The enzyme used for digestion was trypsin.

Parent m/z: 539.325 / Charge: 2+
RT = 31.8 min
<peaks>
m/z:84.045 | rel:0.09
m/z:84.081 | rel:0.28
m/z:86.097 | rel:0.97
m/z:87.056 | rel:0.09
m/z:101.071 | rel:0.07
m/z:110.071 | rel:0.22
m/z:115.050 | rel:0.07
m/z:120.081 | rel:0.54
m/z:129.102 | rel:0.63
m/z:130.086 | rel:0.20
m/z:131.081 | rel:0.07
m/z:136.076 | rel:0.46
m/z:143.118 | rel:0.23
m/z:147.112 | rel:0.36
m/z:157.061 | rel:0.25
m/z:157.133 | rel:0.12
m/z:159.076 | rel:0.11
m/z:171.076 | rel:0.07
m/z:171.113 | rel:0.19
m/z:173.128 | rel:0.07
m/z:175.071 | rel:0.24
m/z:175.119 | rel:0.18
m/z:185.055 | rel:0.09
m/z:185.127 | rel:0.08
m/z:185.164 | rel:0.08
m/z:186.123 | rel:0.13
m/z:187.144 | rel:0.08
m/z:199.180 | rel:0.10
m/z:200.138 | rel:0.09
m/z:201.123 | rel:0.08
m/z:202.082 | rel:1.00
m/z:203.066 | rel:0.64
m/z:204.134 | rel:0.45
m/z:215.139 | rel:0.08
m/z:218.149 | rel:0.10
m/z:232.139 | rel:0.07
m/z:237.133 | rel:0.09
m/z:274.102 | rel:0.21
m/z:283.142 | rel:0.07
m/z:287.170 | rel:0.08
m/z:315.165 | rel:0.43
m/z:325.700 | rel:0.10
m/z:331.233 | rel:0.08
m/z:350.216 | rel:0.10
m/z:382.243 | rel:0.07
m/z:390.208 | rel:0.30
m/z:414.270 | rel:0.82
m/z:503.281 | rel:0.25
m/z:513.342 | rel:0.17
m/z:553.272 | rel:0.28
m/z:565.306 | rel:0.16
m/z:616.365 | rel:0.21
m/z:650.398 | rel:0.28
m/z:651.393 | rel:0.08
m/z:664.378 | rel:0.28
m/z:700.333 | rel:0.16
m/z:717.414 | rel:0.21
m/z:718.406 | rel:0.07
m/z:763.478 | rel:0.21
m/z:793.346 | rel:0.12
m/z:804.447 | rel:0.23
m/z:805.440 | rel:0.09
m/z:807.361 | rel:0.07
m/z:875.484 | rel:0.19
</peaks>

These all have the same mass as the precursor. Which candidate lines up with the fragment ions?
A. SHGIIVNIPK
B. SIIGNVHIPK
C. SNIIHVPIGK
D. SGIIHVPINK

Choice C, SNIIHVPIGK.

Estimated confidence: 99%
Fragment ions: 147.112 (y1 +K) | 204.134 (y2 +G) | 414.270 (y4 +PI) | 513.342 (y5 +V) | 650.398 (y6 +H) | 325.700 (y6++) | 763.478 (y7 +I) | 382.243 (y7++) | 202.082 (b2 +SN) | 315.165 (b3 +I) | 565.306 (b5 +IH) | 664.378 (b6 +V) | 129.102 (y1-H2O) | 130.086 (y1-NH3) | 186.123 (y2-H2O) | 185.055 (b2-NH3) | 287.170 (a3) | 143.118 (internal-IG-CO) | 171.113 (internal-IG) | 237.133 (internal-HV) | 350.216 (internal-IHV) | 84.081 (Imm-K-NH3) | 86.097 (Imm-L/I) | 87.056 (Imm-N) | 110.071 (Imm-H)